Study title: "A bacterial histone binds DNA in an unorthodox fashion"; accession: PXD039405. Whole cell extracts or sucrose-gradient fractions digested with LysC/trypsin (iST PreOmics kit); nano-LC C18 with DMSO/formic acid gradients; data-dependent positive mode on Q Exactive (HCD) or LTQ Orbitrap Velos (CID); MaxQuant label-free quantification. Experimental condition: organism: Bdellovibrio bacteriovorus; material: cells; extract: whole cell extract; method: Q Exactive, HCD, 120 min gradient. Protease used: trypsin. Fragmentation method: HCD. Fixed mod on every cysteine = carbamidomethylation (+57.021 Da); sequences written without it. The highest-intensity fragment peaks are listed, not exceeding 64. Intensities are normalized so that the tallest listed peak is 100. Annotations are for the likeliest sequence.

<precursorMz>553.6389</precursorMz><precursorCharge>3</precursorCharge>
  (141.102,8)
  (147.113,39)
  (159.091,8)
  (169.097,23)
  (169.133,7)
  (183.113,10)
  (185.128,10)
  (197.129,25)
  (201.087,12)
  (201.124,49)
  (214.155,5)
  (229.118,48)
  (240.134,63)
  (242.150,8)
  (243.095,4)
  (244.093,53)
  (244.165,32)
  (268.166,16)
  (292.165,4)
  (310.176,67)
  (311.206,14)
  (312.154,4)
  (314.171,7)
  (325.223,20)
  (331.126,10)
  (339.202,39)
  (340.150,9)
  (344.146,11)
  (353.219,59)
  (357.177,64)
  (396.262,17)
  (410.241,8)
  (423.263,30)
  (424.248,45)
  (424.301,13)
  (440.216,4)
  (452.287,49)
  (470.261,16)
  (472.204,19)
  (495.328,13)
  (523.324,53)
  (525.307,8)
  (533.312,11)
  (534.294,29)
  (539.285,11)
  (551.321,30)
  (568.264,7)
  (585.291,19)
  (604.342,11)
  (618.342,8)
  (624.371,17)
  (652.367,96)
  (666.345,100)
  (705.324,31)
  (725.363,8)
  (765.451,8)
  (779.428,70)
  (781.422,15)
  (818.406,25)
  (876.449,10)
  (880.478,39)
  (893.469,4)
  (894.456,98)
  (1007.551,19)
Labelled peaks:
y1 +K 147.11
y2 +Y 310.18
y3 +L 423.26
y4 +Q 551.32
y5 +D 666.35
y6 +L 779.43
y7 +D 894.46
y8 +L 1007.55
b2 +VP 197.13
b3 +A 268.17
b4 +A 339.20
b5 +L 452.29
b6 +A 523.32
b7 +E 652.37
b8 +L 765.45
b9 +D 880.48
y2-H2O 292.17
y4-H2O 533.31
y4-NH3 534.29
y7-H2O 876.45
a2 169.13
a4 311.21
a6 495.33
a7 624.37
internal PA-CO 141.10
internal PA 169.10
internal AL 185.13
internal AE 201.09
internal QL-CO 214.16
internal PAA 240.13
internal QL 242.15
internal DQ 244.09
internal LAE 314.17
internal DLD 344.15
internal PAAL 353.22
internal DLDQ 472.20
Candidates, best first:
  VPAALAELDLDQLYK (0.95)
Modifications: none | Precursor mass error: +1.3 ppm | Bonds covered: 13 of 14 | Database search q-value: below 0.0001 | Species: Bdellovibrio bacteriovorus
Looks chimeric with: VEQLWSVLSENMPK/3 at m/z 553.95, with b2 229.12, y2 244.17, b3 357.18, b4 470.26, y6 705.32, y7 818.41